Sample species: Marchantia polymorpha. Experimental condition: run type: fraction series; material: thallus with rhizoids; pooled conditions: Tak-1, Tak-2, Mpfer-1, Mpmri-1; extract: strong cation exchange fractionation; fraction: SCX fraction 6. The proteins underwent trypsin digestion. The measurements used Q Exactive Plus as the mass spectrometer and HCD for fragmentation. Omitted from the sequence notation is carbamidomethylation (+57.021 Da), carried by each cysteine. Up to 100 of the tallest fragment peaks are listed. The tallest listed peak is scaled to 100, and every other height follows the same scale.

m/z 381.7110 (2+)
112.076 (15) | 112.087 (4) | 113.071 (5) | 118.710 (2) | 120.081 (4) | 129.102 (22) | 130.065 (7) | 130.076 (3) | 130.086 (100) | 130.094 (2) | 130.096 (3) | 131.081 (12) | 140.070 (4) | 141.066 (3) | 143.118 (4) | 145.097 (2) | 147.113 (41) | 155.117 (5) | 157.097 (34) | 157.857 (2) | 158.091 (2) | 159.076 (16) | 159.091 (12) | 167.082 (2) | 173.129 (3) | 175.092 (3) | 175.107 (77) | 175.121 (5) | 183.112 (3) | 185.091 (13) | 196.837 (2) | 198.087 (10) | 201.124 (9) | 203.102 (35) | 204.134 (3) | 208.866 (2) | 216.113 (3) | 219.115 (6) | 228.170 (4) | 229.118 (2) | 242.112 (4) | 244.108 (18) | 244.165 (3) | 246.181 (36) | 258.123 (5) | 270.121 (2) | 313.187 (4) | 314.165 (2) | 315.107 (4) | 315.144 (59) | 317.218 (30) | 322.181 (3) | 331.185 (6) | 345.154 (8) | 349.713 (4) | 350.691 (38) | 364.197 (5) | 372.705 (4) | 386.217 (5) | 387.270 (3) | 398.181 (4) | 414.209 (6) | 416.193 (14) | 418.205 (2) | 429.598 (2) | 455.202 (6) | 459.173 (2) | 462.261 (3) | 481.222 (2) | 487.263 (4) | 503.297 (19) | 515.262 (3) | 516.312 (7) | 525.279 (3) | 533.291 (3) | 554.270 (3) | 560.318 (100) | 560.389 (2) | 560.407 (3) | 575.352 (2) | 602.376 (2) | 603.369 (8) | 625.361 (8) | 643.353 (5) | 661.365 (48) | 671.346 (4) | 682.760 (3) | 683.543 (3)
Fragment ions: 129.102 [y1-18], 130.086 [y1-17], 131.081 [internal TG-28], 141.066 [internal TG-18], 147.113 [y1], 159.076 [internal TG], 159.091 [imm W], 175.107 [a2], 185.091 [b2-18], 203.102 [b2], 216.113 [internal GW-28], 228.170 [y2-18], 242.112 [b3-18], 244.108 [internal GW], 246.181 [y2], 258.123 [internal WA], 315.144 [internal GWA], 317.218 [y3], 322.181 [y6-18^2], 331.185 [y6^2], 345.154 [internal TGW], 372.705 [precursor-18^2], 414.209 [internal GWAV], 416.193 [internal TGWA], 503.297 [y4], 560.318 [y5], 643.353 [y6-18], 661.365 [y6]
Putative peptide: TTGWAVK (firm)
Modifications: none; Elemental formula: C35H55N9O10; Monoisotopic mass: 761.4072 Da; Mass error: +0.3 ppm; Cleavages seen: 6 of 6; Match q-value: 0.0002; Source protein: Thioredoxin domain-containing protein (AXG93_17s1020, A0A176VHX6); Neutral mass: 761.407 Da; Order taken from the database: none